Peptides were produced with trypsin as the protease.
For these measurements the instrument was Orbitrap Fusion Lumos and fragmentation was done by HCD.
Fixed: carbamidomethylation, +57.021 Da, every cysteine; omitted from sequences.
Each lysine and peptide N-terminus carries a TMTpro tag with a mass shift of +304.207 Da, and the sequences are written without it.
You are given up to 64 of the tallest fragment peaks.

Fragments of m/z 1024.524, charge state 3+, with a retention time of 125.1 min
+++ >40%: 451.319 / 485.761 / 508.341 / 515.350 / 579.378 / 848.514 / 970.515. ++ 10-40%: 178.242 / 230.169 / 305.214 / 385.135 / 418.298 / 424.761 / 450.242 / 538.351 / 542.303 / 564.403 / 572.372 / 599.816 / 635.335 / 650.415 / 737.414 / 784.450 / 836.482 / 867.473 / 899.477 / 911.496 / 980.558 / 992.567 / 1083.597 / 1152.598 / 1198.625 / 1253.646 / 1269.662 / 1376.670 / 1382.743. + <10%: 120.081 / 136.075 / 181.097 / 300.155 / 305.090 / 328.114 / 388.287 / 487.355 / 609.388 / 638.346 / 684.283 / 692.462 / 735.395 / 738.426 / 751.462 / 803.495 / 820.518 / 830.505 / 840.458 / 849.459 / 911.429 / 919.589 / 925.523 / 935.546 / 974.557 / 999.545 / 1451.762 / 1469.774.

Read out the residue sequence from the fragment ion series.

The neutral mass of the precursor (m/z 1024.524, 3+) is 3070.550 Da.

y series, C-terminal end first, starting from the mass of water plus a proton (19.018):
y1 451.319: +432.301 = K(+304.21)
y2 508.341: +57.022 = G
y3 579.378: +71.037 = A
y4 650.415: +71.037 = A
y5 751.462: +101.047 = T
y6 848.514: +97.052 = P
y7 935.546: +87.032 = S
y8 992.567: +57.021 = G
y9 1152.598: +160.031 = C(+57.02)
y10 1253.646: +101.048 = T
Delta (MH+ - last y): 1817.91 = a gap that this step does not resolve

From a start of one proton (1.007), the b ions read from the N-terminal end:
b2 515.350: +514.343 = tentatively L/I + P, after taking off the terminal +304.21, order unknown
b3 572.372: +57.022 = G
b5 784.450: +212.078 = tentatively D + P, order unknown
b6 899.477: +115.027 = D
b7 970.515: +71.038 = A
b8 1083.597: +113.082 = L/I
b9 1198.625: +115.028 = D
b10 1269.662: +71.037 = A
b11 1382.743: +113.081 = L/I
b12 1469.774: +87.031 = S

Given the precursor mass, the b ion at 1469.774 and the y ion at 1253.646 break bonds that are 349.14 apart: tentatively W + Y, order unknown

That gives [gap 514.343]G[gap 212.078]DALDALS[gap 349.14]TCGSPTAAGK; these steps do not settle the rest. Any L could be I.

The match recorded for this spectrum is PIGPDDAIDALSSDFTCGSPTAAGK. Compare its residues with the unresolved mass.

The gap of 514.343 is [TMTpro]-PI, calculated 514.344.
The gap of 212.078 is PD, calculated 212.080.
The gap of 349.14 is SDF, calculated 349.127.
Total: 3070.541 Da calculated, 3070.550 Da from the precursor.

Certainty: 0.99
Peak assignments:
451.319	y1
508.341	y2
579.378	y3
650.415	y4
751.462	y5
848.514	y6
424.761	y6++
935.546	y7
992.567	y8
1152.598	y9
1253.646	y10
515.350	b2
572.372	b3
784.450	b5
899.477	b6
970.515	b7
1083.597	b8
1198.625	b9
1269.662	b10
1382.743	b11
1469.774	b12
830.505	y6-H2O
974.557	y8-H2O
1451.762	b12-H2O
487.355	a2
300.155	int(DAI)
305.090	int(CGS)
328.114	int(PDD)
385.135	int(GPDD)
120.081	F immonium
305.214	tag ion